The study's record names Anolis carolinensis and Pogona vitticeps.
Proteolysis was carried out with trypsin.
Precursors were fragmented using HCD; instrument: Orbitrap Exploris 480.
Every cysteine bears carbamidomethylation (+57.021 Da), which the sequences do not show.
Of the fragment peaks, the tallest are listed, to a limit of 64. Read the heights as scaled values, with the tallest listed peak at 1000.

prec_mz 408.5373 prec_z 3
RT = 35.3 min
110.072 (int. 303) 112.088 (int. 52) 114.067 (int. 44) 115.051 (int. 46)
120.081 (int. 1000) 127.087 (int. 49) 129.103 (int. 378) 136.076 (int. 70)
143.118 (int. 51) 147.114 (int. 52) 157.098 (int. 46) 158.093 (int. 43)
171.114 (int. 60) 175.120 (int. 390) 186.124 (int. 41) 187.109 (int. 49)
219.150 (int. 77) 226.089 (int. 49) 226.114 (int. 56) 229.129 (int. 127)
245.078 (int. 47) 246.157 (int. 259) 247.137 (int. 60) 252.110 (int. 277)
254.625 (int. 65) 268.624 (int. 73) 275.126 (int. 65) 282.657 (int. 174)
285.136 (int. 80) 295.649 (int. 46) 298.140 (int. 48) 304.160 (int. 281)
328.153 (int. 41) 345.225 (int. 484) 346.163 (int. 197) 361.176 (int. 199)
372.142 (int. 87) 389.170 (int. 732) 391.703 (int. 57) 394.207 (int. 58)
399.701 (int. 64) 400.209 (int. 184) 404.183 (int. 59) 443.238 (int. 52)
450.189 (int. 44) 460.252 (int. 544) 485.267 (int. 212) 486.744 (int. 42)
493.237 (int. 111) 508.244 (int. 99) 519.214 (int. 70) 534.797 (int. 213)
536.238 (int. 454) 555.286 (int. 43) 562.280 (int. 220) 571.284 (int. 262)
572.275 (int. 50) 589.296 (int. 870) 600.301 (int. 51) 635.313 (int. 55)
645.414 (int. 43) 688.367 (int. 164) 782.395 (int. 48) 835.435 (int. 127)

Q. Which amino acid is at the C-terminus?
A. R (arginine).

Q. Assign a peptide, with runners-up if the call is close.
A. (+43.01)-AHHFVEDVAR
Estimated confidence: 0.90
Runners-up: none found

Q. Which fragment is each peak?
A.
110.072 → imm. H
112.088 → imm. R-NH3
115.051 → b1
120.081 → imm. F
143.118 → internal VA-CO
158.093 → y1-NH3
171.114 → internal VA
175.120 → y1
229.129 → y2-NH3
245.078 → internal ED
246.157 → y2
252.110 → b2
268.624 → b4++
275.126 → internal HH
285.136 → internal HF
345.225 → y3
361.176 → a3
389.170 → b3
460.252 → y4
508.244 → a4
536.238 → b4
555.286 → y9++
571.284 → y5-H2O
572.275 → y5-NH3
589.296 → y5
635.313 → b5
688.367 → y6
835.435 → y7

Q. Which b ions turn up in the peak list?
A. b1, b2, b3, b4 and b5.

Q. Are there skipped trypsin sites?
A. None.